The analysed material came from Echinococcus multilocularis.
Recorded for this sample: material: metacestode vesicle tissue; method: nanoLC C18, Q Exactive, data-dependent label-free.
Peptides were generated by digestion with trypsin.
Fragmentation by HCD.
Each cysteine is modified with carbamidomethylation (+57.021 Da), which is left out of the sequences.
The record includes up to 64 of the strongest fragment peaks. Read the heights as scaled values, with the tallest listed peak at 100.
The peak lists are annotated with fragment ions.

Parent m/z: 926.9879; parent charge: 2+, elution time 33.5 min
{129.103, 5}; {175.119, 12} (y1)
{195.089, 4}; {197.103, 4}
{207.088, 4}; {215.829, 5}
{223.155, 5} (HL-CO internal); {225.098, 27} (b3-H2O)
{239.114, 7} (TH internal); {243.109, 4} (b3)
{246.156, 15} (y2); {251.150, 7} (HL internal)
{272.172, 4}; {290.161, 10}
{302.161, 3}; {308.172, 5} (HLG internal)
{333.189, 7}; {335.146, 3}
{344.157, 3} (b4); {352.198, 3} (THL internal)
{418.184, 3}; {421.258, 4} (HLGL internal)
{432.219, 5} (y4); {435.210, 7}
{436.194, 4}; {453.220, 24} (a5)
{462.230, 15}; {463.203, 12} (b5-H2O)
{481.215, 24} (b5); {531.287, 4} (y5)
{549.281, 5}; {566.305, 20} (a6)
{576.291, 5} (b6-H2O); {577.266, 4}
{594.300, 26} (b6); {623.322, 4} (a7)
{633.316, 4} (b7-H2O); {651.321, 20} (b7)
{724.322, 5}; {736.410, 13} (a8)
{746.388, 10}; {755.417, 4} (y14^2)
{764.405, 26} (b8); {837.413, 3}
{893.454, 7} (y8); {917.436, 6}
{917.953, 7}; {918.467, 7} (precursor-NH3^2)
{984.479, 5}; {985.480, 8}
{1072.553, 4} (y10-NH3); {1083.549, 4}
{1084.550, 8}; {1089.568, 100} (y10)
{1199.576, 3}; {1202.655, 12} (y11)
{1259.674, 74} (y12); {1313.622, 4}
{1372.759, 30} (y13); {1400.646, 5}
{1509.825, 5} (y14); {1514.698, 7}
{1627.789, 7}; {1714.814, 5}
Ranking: {"GGQTHLGLPVFNTVGEAR": 0.99}
Modifications: none
Chemical formula: C81H129N25O25
Theoretical neutral mass: 1851.9591 Da
Precursor mass error: +1.1 ppm
Bonds covered: 11 of 17
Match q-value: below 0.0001
Observed mass: 1851.961 Da
Order not fixed by the main ion series: G1-Q3, P9-V10, F11-T13, G15-E16
Probable co-eluting peptide: HSLNSNDVFIFDEGTR, charge 2, m/z 925.94; its peaks: y3 (333.189), y4 (462.230), y6 (724.322), y7 (837.413), y8 (984.479), y9 (1083.549)